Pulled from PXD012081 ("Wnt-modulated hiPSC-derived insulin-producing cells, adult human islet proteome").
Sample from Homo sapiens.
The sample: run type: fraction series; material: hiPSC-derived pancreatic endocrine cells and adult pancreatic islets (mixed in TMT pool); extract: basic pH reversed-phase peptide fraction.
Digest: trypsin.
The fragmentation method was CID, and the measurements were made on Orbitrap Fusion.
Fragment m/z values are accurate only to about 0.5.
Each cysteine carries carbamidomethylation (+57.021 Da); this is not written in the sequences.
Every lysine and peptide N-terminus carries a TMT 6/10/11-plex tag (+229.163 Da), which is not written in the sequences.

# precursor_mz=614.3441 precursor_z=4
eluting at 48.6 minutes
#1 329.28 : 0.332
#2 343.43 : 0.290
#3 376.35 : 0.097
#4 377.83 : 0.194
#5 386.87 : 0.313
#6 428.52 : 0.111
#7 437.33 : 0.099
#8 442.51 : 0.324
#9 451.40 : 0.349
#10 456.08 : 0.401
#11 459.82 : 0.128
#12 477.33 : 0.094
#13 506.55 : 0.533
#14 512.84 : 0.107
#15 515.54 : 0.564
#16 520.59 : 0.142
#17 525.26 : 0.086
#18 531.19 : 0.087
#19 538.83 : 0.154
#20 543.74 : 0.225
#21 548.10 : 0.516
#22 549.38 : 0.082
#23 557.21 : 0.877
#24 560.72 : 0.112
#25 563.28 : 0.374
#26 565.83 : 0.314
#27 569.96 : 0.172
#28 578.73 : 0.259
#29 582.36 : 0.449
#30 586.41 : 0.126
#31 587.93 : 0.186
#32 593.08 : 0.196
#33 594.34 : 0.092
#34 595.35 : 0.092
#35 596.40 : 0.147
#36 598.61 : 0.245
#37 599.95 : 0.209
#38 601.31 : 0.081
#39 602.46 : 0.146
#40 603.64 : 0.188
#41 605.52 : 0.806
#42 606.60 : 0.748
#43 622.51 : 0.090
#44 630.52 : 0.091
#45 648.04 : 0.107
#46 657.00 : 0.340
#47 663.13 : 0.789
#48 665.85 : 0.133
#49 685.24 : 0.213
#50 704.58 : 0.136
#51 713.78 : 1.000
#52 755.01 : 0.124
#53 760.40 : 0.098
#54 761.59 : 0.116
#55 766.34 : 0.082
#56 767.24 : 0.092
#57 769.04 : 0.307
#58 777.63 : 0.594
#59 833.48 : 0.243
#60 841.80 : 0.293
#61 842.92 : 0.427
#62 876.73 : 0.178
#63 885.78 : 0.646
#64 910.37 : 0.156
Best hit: SCAHSEQTLSLTPAKPIR
P(correct): 0.99
PTMs: only the fixed ones
Mass error: +0.3 ppm
Intensity explained: 36%
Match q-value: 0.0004
Source protein: Probable E3 ubiquitin-protein ligase HECTD4 (HECTD4, Q9Y4D8)
Organism: Homo sapiens
Stretches of unproven order: S1-C2, L11-R18
Peak annotations: b4 2+ 343.43, b5 2+ 386.87, y10 3+ 442.51, b6 2+ 451.40, b2 477.33, b7 2+ 515.54, b3 548.10, b8 2+ 565.83, b9 2+ 622.51, y10 2+ 663.13, b10 2+ 665.85, b4 685.24, y11 2+ or y17 3+ 713.78, y12 2+ 777.63, y14 2+ 885.78